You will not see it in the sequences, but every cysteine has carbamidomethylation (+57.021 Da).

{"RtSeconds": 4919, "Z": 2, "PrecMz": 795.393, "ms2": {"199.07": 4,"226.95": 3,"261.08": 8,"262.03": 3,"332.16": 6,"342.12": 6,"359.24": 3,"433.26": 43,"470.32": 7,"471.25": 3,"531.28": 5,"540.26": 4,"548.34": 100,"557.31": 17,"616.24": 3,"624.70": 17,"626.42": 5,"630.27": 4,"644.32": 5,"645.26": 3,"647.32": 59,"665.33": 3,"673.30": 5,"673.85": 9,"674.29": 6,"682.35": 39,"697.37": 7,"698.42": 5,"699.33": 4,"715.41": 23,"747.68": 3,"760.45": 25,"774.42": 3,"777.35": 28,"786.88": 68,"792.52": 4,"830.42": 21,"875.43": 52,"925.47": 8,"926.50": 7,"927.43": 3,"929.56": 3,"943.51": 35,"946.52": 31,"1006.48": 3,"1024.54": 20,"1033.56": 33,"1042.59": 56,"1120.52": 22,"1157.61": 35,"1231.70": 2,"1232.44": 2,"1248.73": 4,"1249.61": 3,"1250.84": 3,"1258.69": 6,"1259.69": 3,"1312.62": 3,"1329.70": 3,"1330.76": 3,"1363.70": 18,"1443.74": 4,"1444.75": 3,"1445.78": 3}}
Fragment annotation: y2 +NK at 261.08, y3 +A at 332.16, y4 +T at 433.26, y5 +D at 548.34, y6 +V at 647.32, y7 +I at 760.45, y8 +D at 875.43, y9 +A at 946.52, y10 +S at 1033.56, y11 +S at 1120.52, y12 +Q at 1248.73, y12²⁺ at 624.70, y13 +D at 1363.70, y13²⁺ at 682.35, b3 +LLD at 342.12, b4 +Q at 470.32, b5 +S at 557.31, b6 +S at 644.32, b7 +A at 715.41, b8 +D at 830.42, b9 +I at 943.51, b10 +V at 1042.59, b11 +D at 1157.61, b12 +T at 1258.69, b13 +A at 1329.70, b14 +N at 1443.74, y5-NH3 at 531.28, y6-NH3 at 630.27, y9-NH3 at 929.56, y12-NH3 at 1231.70, b5-NH3 at 540.26, b6-H2O at 626.42, b7-H2O at 697.37, b9-H2O at 925.47, b10-H2O at 1024.54, b13-NH3 at 1312.62, y12 iso1 at 1249.61, b12 iso1 at 1259.69, b13 iso1 at 1330.76, b14 iso1 at 1444.75
ID: LLDQSSADIVDTANK [99%]
Modified residues: none
Monoisotopic mass: 1588.7944 Da
Share of listed intensity explained: 81%
Cleavages seen: 13 of 14
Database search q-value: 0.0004
From protein: Small ribosomal subunit protein uS10 (rpsJ, S7T9G3)
Protein positions: 18-32
Protein's organism: Desulfococcus multivorans

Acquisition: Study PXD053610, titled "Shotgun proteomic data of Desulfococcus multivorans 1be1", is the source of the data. Species: Desulfococcus multivorans DSM 2059. Recorded for this sample: strain: 1be1 (DSM 2059); material: cells; extract: whole-cell lysate, tryptic digest (soluble proteins, shotgun). The peptides come from proteins digested with trypsin. Acquisition was done on Bruker Daltonics amaZon series. The fragment scans are low resolution (about ±0.5 m/z).